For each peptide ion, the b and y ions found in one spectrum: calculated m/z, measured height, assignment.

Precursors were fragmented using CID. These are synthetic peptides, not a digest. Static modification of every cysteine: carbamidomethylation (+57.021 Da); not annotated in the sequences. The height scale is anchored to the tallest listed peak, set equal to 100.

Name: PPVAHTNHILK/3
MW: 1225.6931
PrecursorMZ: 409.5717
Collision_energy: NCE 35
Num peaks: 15
130.602 67 y2(2+)
147.113 1 y1
251.642 40 b5(2+)
467.267 100 y8(2+)
502.277 80 b5
510.340 52 y4
603.325 6 b6
624.383 49 y5
717.368 13 b7
725.430 70 y6
854.427 41 b8
862.489 12 y7
933.526 12 y8
967.511 4 b9
1032.595 1 y9

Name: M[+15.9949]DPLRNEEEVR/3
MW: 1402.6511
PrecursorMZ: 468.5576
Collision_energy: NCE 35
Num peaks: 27
175.119 1 y1
202.119 1 y3(2+)
263.070 11 b2
274.187 6 y2
315.157 1 b5(2+)
331.161 1 y5(2+)
360.122 1 b3
372.179 1 b6(2+)
388.183 1 y6(2+)
403.230 4 y3
436.700 6 b7(2+)
466.233 1 y7(2+)
473.206 1 b4
501.221 3 b8(2+)
522.775 3 y8(2+)
532.273 6 y4
565.743 4 b9(2+)
571.302 100 y9(2+)
615.277 1 b10(2+)
628.815 8 y10(2+)
629.308 8 b5
661.315 1 y5
743.350 1 b6
775.358 1 y6
872.393 1 b7
1001.436 1 b8
1130.478 1 b9

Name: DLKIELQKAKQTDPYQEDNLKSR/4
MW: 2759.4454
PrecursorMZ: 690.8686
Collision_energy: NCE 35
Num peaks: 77
206.462 1 y5(3+)
229.118 1 b2
235.652 1 b4(2+)
252.169 1 y4(2+)
262.151 5 y2
309.190 4 y5(2+)
330.505 1 y8(3+)
347.210 1 b9(3+)
357.213 4 b3
366.704 6 y6(2+)
384.860 1 y9(3+)
390.246 8 y3
417.211 1 y10(3+)
420.745 1 b7(2+)
431.225 3 y7(2+)
432.594 1 b11(3+)
455.553 1 y11(3+)
466.277 2 b12(3+)
470.297 12 b4
489.235 1 y12(3+)
495.254 5 y8(2+)
503.330 5 y4
504.619 3 b13(3+)
520.311 3 b9(2+)
536.970 3 b14(3+)
576.786 6 y9(2+)
584.358 12 b10(2+)
591.324 6 b15(3+)
598.299 8 y15(3+)
599.340 7 b5
617.373 17 y5
625.312 86 y10(2+)
634.011 100 b16(3+)
640.997 7 y16(3+)
648.388 7 b11(2+)
677.025 5 b17(3+)
683.684 1 y17(3+)
698.912 7 b12(2+)
712.424 5 b6
715.367 8 b18(3+)
732.400 12 y6
733.350 17 y12(2+)
753.381 4 b19(3+)
756.425 64 b13(2+)
764.392 23 y19(3+)
797.379 15 y13(2+)
804.951 3 b14(2+)
840.483 5 b7
844.785 13 y21(3+)
861.426 31 y14(2+)
861.442 31 y7
862.785 14 b22(3+)
882.480 1 y22(3+)
886.483 11 b15(2+)
896.945 13 y15(2+)
950.512 5 b16(2+)
960.992 5 y16(2+)
968.578 4 b8
989.501 14 y8
1015.034 4 b17(2+)
1039.615 3 b9
1072.547 4 b18(2+)
1081.564 2 y18(2+)
1129.569 1 b19(2+)
1152.564 1 y9
1167.710 1 b10
1186.111 2 b20(2+)
1202.627 1 y20(2+)
1249.617 8 y10
1266.674 1 y21(2+)
1293.674 1 b22(2+)
1295.768 1 b11
1364.644 1 y11
1396.816 1 b12
1465.692 1 y12
1511.843 1 b13
1593.750 1 y13

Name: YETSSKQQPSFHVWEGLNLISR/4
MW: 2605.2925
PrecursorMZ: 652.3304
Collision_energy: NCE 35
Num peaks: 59
244.663 1 y4(2+)
262.151 3 y2
293.113 9 b2
301.685 2 y5(2+)
358.227 1 y6(2+)
375.235 14 y3
394.161 1 b3
412.693 1 b7(2+)
451.259 1 y8(2+)
474.221 2 b12(3+)
476.722 3 b8(2+)
481.193 1 b4
488.319 6 y4
519.944 1 y13(3+)
525.249 1 b9(2+)
544.298 2 y9(2+)
568.225 1 b5
569.271 2 b14(3+)
593.833 1 y10(2+)
594.981 3 y15(3+)
602.362 13 y5
612.285 3 b15(3+)
631.292 4 b16(3+)
662.362 1 y11(2+)
668.987 1 b17(3+)
680.366 1 y17(3+)
696.320 2 b6
709.376 6 y18(3+)
710.828 2 b12(2+)
715.446 2 y6
735.896 2 y12(2+)
738.387 1 y19(3+)
744.695 12 b19(3+)
760.362 4 b13(2+)
772.069 100 y20(3+)
772.468 100 y7
779.412 1 y13(2+)
782.390 2 b20(3+)
811.401 1 b21(3+)
824.378 1 b7
827.939 16 y14(2+)
853.402 2 b14(2+)
891.968 1 y15(2+)
901.510 2 y8
917.923 3 b15(2+)
946.434 14 b16(2+)
952.437 2 b8
955.997 1 y16(2+)
1002.976 10 b17(2+)
1049.490 1 b9
1059.998 11 b18(2+)
1063.561 1 y18(2+)
1087.589 2 y9
1116.540 2 b19(2+)
1136.522 1 b10
1157.601 1 y20(2+)
1173.082 1 b20(2+)
1186.658 1 y10
1283.590 1 b11

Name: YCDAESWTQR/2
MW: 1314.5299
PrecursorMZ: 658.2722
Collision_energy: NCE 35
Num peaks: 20
303.178 6 y2
324.101 30 b2
339.172 1 y5(2+)
403.693 1 y6(2+)
404.225 31 y3
439.128 20 b3
439.212 20 y7(2+)
510.165 14 b4
576.741 17 y9(2+)
590.305 24 y4
639.208 29 b5
677.337 69 y5
726.240 7 b6
806.379 40 y6
877.416 27 y7
912.319 10 b7
992.443 100 y8
1013.367 3 b8
1141.426 4 b9
1152.474 3 y9

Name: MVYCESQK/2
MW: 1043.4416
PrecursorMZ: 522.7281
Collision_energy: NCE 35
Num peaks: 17
147.113 1 y1
231.116 20 b2
246.127 1 y4(2+)
275.171 5 y2
326.142 1 y5(2+)
362.203 4 y3
394.180 4 b3
407.674 16 y6(2+)
457.208 3 y7(2+)
491.246 8 y4
554.210 1 b4
651.277 14 y5
683.253 2 b5
770.285 4 b6
814.340 100 y6
898.343 7 b7
913.408 7 y7

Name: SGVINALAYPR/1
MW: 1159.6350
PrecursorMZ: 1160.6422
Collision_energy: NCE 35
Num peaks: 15
357.213 6 b4
435.235 30 y3
471.256 16 b5
506.272 39 y4
542.293 58 b6
619.356 45 y5
655.377 34 b7
690.393 100 y6
726.414 74 b8
804.436 45 y7
889.478 71 b9
917.520 38 y8
986.531 8 b10
1016.589 29 y9
1073.610 17 y10

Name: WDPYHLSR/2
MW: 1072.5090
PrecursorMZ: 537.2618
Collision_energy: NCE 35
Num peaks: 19
175.119 7 y1
256.651 3 y4(2+)
262.151 4 y2
302.114 12 b2
338.182 1 y5(2+)
375.235 7 y3
386.709 100 y6(2+)
399.166 2 b3
406.690 8 b6(2+)
444.222 8 y7(2+)
450.206 2 b7(2+)
512.294 10 y4
562.230 2 b4
675.357 4 y5
699.289 4 b5
772.410 57 y6
812.373 6 b6
887.437 3 y7
899.405 4 b7

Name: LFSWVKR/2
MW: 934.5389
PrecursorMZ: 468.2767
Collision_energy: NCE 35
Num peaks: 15
175.119 6 y1
261.160 18 b2
294.684 2 y4(2+)
303.214 7 y2
338.200 39 y5(2+)
348.192 6 b3
381.221 1 b6(2+)
402.282 17 y3
411.735 33 y6(2+)
534.271 1 b4
588.362 19 y4
633.340 3 b5
675.394 100 y5
761.434 1 b6
822.462 5 y6

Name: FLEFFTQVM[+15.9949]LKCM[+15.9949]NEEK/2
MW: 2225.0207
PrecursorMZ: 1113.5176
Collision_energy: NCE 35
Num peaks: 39
390.202 17 b3
405.198 3 y3
519.241 15 y4
534.247 1 y8(2+)
537.271 17 b4
657.299 1 y10(2+)
666.276 19 y5
684.339 15 b5
721.328 4 y11(2+)
771.852 23 y12(2+)
780.883 4 b12(2+)
785.387 16 b6
826.307 95 y6
845.386 32 y13(2+)
854.401 9 b13(2+)
911.422 16 b14(2+)
913.445 19 b7
918.920 61 y14(2+)
954.402 71 y7
975.944 30 b15(2+)
983.441 25 y15(2+)
1012.514 59 b8
1039.983 12 y16(2+)
1040.465 60 b16(2+)
1067.486 70 y8
1159.549 24 b9
1214.521 100 y9
1272.633 43 b10
1313.590 52 y10
1400.728 24 b11
1441.648 17 y11
1542.696 58 y12
1560.759 17 b12
1689.765 27 y13
1707.794 12 b13
1821.837 16 b14
1836.833 5 y14
1950.880 22 b15
1965.875 2 y15

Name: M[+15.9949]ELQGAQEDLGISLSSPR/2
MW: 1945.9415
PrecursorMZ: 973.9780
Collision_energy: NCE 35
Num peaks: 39
272.172 1 y2
277.085 1 b2
359.204 9 y3
390.169 8 b3
446.236 18 y4
465.274 1 y9(2+)
518.228 8 b4
522.788 1 y10(2+)
559.320 14 y5
575.249 3 b5
587.309 1 y11(2+)
646.286 100 b6
646.352 100 y6
651.338 1 y12(2+)
715.368 1 y14(2+)
759.436 10 y7
774.345 6 b7
779.397 5 y15(2+)
816.457 45 y8
835.939 17 y16(2+)
900.460 1 y17(2+)
903.388 8 b8
929.541 19 y9
1018.415 10 b9
1044.568 18 y10
1131.499 18 b10
1173.611 22 y11
1188.520 8 b11
1301.604 70 b12
1301.670 70 y12
1372.707 11 y13
1388.636 8 b13
1429.728 40 y14
1501.720 9 b14
1557.787 14 y15
1588.752 7 b15
1670.871 2 y16
1675.784 5 b16
1772.837 1 b17

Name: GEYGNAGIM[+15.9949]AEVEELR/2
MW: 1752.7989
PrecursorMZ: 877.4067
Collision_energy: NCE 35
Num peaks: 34
288.203 4 y2
350.135 2 b3
407.156 1 b4
417.246 9 y3
496.740 1 y8(2+)
521.199 3 b5
546.288 26 y4
553.282 1 y9(2+)
581.792 1 y10(2+)
592.236 11 b6
617.311 3 y11(2+)
645.357 23 y5
649.258 2 b7
674.332 4 y12(2+)
702.843 11 y13(2+)
762.342 9 b8
774.399 16 y6
784.375 54 y14(2+)
845.436 46 y7
848.896 2 y15(2+)
909.377 4 b9
980.414 5 b10
992.472 69 y8
1105.556 18 y9
1109.457 8 b11
1162.577 100 y10
1208.525 12 b12
1233.614 34 y11
1337.568 7 b13
1347.657 6 y12
1404.679 6 y13
1466.610 6 b14
1567.742 1 y14
1579.694 7 b15

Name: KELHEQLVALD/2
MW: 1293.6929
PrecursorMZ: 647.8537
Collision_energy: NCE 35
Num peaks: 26
247.129 3 y2
258.145 1 b2
318.166 3 y3
319.169 1 b5(2+)
371.229 1 b3
383.198 1 b6(2+)
417.234 2 y4
439.740 2 b7(2+)
489.274 9 b8(2+)
508.288 3 b4
519.285 1 y9(2+)
524.793 28 b9(2+)
530.318 1 y5
581.335 100 b10(2+)
583.806 1 y10(2+)
637.330 2 b5
658.377 1 y6
765.389 2 b6
787.420 1 y7
878.473 5 b7
924.479 2 y8
977.541 19 b8
1037.563 1 y9
1048.579 11 b9
1161.663 1 b10
1166.605 1 y10

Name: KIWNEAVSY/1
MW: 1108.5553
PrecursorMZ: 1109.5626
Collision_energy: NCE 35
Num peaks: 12
368.182 1 y3
428.266 3 b3
439.219 1 y4
542.309 3 b4
568.261 1 y5
671.351 13 b5
682.304 1 y6
742.388 19 b6
841.457 100 b7
868.384 5 y7
928.489 41 b8
981.468 1 y8